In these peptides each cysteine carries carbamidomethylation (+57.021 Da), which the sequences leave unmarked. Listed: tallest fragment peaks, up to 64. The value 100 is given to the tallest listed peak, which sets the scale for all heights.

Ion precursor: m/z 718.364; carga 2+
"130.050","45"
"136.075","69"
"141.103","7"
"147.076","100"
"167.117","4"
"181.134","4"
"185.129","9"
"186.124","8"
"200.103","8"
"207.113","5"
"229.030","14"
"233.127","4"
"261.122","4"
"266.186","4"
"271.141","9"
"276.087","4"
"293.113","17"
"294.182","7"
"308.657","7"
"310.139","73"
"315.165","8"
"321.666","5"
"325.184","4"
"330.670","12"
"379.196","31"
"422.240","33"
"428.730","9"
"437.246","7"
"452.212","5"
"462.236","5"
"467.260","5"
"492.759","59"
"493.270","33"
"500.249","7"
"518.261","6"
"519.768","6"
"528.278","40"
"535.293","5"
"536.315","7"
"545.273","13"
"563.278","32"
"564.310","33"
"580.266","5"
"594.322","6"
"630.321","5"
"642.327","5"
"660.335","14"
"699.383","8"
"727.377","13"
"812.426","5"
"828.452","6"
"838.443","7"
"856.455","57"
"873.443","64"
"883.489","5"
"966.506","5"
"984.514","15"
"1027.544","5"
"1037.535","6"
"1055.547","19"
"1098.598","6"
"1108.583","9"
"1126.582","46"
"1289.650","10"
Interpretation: GKEFTPPVQAAYQ (probable)
Modified residues: none
Backbone bonds with an ion: 11 of 12
Neutral mass: 1434.713 Da
Order not shown by the fragments: G1-K2
Annotated peaks: 130.050: y1-NH3; 136.075: imm Y; 147.076: y1; 186.124: b2; 200.103: int. QA; 271.141: int. QAA; 293.113: y2-NH3; 294.182: int. PPV; 310.139: y2; 315.165: b3; 321.666: b6-H2O^2+; 325.184: int. PVQ; 330.670: b6^2+; 379.196: b7^2+; 422.240: int. PPVQ; 428.730: b8^2+; 452.212: y4; 462.236: b4; 467.260: int. PVQAA; 492.759: b9^2+; 519.768: b10-NH3^2+; 528.278: b10^2+; 545.273: b5-H2O; 563.278: b5; 564.310: int. PPVQAA; 580.266: y5; 630.321: int. PVQAAY; 642.327: b6-H2O; 660.335: b6; 838.443: b8-H2O; 856.455: b8; 873.443: y8; 966.506: b9-H2O; 984.514: b9; 1037.535: b10-H2O; 1055.547: b10; 1098.598: a11; 1108.583: b11-H2O; 1126.582: b11; 1289.650: b12

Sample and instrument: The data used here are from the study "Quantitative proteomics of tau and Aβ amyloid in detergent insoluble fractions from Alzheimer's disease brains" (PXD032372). The sample comes from Homo sapiens. Sarkosyl-insoluble pellets from frontal cortex of Alzheimer's disease brains were analysed by quantitative proteomics to measure amyloid-beta and tau peptides and their modifications. All runs are from AD brains; there is no control group. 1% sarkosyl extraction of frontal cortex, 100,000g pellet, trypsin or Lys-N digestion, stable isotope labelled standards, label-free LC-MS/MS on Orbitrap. Sample details: material: frontal cortex; clinical group: Alzheimer's disease. The protease used was Lys-N. Tandem mass spectra were obtained on Orbitrap Eclipse by means of HCD fragmentation.